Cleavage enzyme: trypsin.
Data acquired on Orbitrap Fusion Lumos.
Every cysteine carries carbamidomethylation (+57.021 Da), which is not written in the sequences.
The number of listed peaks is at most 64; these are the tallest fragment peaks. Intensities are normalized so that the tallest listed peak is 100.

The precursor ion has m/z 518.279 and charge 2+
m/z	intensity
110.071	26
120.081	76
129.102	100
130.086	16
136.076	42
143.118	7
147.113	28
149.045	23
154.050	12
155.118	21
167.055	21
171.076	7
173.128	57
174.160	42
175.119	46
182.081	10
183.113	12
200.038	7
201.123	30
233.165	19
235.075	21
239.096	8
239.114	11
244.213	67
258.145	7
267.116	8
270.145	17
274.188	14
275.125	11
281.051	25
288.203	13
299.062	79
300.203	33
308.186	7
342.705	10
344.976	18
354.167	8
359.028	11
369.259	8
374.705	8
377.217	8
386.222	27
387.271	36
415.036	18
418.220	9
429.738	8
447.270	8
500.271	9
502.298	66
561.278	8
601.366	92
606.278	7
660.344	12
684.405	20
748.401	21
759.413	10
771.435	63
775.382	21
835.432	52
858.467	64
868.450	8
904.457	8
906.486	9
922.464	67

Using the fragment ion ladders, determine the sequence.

The precursor's neutral mass is 1034.543 Da, given m/z 518.279 and charge 2+.

y ladder from the C-terminus, baseline water + proton = 19.018:
y1 175.119: +156.101 = R
y2 274.188: +99.069 = V
y3 387.271: +113.083 = L/I
y4 502.298: +115.027 = D
y5 601.366: +99.068 = V
y6 748.401: +147.035 = M(+15.99)
y7 835.432: +87.031 = S
y8 922.464: +87.032 = S
Last y ion to MH+: 113.09 = L/I

The peptide that matches is LSSM[Oxidation]VDLVR, with a calculated mass of 1034.543 Da. The ladders do not distinguish L from I.

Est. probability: 0.99
Peak labels: y1 +R 175.12 | y2 +V 274.19 | y3 +L 387.27 | y4 +D 502.30 | y5 +V 601.37 | y6 +M[Oxidation] 748.40 | y6 2+ 374.71 | y7 +S 835.43 | y7 2+ 418.22 | y8 +S 922.46 | b2 +LS 201.12 | y3-H2O 369.26 | y6-CH4SO 684.41 | y6-CH4SO 2+ 342.71 | y7-CH4SO 771.44 | y7-CH4SO 2+ 386.22 | y8-CH4SO 858.47 | y8-H2O 904.46 | b2-H2O 183.11 | b3-H2O 270.15 | a2 173.13
Looks chimeric with: KFVVGGNWK (2+, m/z 517.79): y1 147.11 | y5 561.28 | y6 660.34 | y7 759.41 | y8 906.49